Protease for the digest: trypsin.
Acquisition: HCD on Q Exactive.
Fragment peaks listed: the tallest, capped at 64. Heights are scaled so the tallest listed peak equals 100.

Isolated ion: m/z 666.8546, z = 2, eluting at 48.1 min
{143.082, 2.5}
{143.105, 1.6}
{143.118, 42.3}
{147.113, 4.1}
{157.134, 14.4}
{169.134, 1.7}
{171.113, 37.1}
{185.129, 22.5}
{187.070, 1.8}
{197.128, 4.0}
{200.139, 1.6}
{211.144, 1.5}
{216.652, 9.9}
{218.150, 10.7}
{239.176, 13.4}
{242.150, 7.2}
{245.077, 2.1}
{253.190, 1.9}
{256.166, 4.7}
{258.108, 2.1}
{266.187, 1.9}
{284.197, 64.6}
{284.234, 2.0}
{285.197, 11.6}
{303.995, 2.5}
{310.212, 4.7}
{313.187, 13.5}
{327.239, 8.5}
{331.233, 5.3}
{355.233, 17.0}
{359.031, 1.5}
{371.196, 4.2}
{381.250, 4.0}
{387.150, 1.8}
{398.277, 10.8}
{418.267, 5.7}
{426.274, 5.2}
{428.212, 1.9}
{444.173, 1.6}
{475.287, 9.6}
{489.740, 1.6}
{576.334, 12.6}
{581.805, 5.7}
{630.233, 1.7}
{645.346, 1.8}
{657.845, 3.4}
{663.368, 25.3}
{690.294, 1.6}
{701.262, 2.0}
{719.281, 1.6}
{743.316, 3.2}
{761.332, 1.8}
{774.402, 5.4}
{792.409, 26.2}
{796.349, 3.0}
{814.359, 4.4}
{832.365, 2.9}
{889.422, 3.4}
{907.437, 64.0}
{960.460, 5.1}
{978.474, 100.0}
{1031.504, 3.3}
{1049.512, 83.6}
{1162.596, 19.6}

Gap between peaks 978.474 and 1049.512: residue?
It works out to 71.038, which fits alanine (A) (residue mass 71.037).

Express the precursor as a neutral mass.
1331.695 Da, found by subtracting 1.00728 from the m/z and multiplying the difference by 2.

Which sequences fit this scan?
GILAADESTGSIAK
Reliability: near certain

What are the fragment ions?
internal AA 143.082; a2 143.118; y1 147.113; internal LA-CO 157.134; b2 171.113; internal LA 185.129; internal AD 187.070; y2-H2O 200.139; y2 218.150; internal DE 245.077; internal LAA 256.166; internal AAD 258.108; b3-H2O 266.187; b3 284.197; a4 327.239; y3 331.233; b4 355.233; internal LAAD 371.196; internal AADE 387.150; a5 398.277; y4 418.267; b5 426.274; y5 475.287; y10^2 489.740; y6 576.334; y12^2 581.805; parent-H2O^2 657.845; y7 663.368; y8-H2O 774.402; y8 792.409; y9-H2O 889.422; y9 907.437; y10-H2O 960.460; y10 978.474; y11-H2O 1031.504; y11 1049.512; y12 1162.596